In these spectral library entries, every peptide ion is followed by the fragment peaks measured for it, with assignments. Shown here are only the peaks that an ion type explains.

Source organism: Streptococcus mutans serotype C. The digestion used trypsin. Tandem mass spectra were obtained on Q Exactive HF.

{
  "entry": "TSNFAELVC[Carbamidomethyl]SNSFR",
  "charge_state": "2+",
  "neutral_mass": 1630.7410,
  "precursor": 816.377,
  "MZ": [120.08, 161.09, 171.08, 175.12, 189.09, 202.08, 215.14, 219.11, 234.12, 243.13, 262.12, 275.14, 285.12, 303.13, 314.17, 322.19, 333.15, 349.15, 409.22, 420.19, 422.20, 450.20, 503.22, 504.21, 521.24, 523.26, 610.29, 632.26, 633.26, 650.28, 746.34, 770.32, 852.37, 869.39, 982.48, 1093.50, 1111.52, 1165.53, 1182.56, 1329.62],
  "int": [196, 84, 42, 222, 108, 106, 28, 50, 234, 32, 175, 32, 119, 280, 49, 43, 88, 147, 45, 29, 120, 187, 78, 81, 42, 99, 236, 86, 38, 39, 27, 999, 44, 917, 877, 95, 902, 47, 927, 276],
  "ion": ["immonium F", "a2", "b2-H2O", "y1", "b2", "int. SN", "int. EL-CO", "int. FA", "int. NF-CO", "int. EL", "int. NF", "a3", "b3-H2O", "b3", "int. AEL", "y2", "int. NFA", "int. SNF", "y3", "int. SNFA", "a4", "b4", "b5-H2O", "b5-NH3", "b5", "y4", "y5", "b6-H2O", "b6-NH3", "b6", "b7-NH3", "y6", "y7-NH3", "y7", "y8", "y9-H2O", "y9", "y10-NH3", "y10", "y11"]
}
Confidence: confident

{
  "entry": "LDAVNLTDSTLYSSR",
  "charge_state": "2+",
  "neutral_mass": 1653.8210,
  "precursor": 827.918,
  "MZ": [136.08, 143.12, 171.11, 175.12, 187.07, 200.14, 201.12, 214.12, 228.13, 229.12, 262.15, 272.16, 285.16, 286.14, 300.15, 349.18, 371.23, 399.23, 400.18, 496.24, 512.24, 513.27, 625.33, 626.35, 726.38, 813.41, 928.44, 1011.48, 1029.48, 1142.57, 1238.60, 1239.59, 1256.61, 1355.68, 1426.71],
  "int": [52, 88, 36, 63, 39, 65, 70, 61, 74, 522, 50, 31, 77, 54, 637, 146, 110, 50, 48, 106, 134, 87, 93, 49, 86, 454, 373, 47, 999, 408, 54, 152, 874, 89, 41],
  "ion": ["immonium Y", "int. AV-CO", "int. AV", "y1", "int. DA", "int. NL-CO", "a2", "int. VN", "int. NL", "b2", "y2", "a3", "int. AVN", "int. DAV", "b3", "y3", "a4", "b4", "int. DAVN", "b5-NH3", "y4", "b5", "y5", "b6", "y6", "y7", "y8", "y9-H2O", "y9", "y10", "y11-H2O", "y11-NH3", "y11", "y12", "y13"]
}
Confidence: confident

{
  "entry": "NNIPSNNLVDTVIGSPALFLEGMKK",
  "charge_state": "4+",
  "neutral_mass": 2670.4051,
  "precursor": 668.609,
  "MZ": [185.16, 199.07, 201.12, 212.07, 213.16, 217.08, 229.09, 243.13, 282.18, 342.18, 413.17, 463.27, 526.26, 567.32, 592.31, 610.84, 611.34, 625.33, 639.35, 695.89, 705.39, 737.32, 754.34, 850.40, 852.46, 867.43, 965.54, 1036.58, 1133.64, 1220.66, 1277.69, 1390.77],
  "int": [134, 118, 433, 307, 101, 127, 999, 91, 102, 595, 314, 226, 336, 273, 160, 94, 99, 126, 227, 221, 195, 180, 405, 142, 385, 158, 317, 209, 782, 175, 941, 293],
  "ion": ["int. LV-CO", "int. DT-H2O", "int. TV", "b2-NH3", "int. LV", "int. DT", "b2", "int. LE", "int. PAL", "b3", "int. PSNN", "y4", "b5", "y10 2+", "y5", "y11 2+", "y11 2+ isotope", "int. PSNNLV", "y12 2+", "y13 2+", "y6", "b7-NH3", "b7", "b8-NH3", "y7", "b8", "y8", "y9", "y10", "y11", "y12", "y13"]
}
Confidence: confident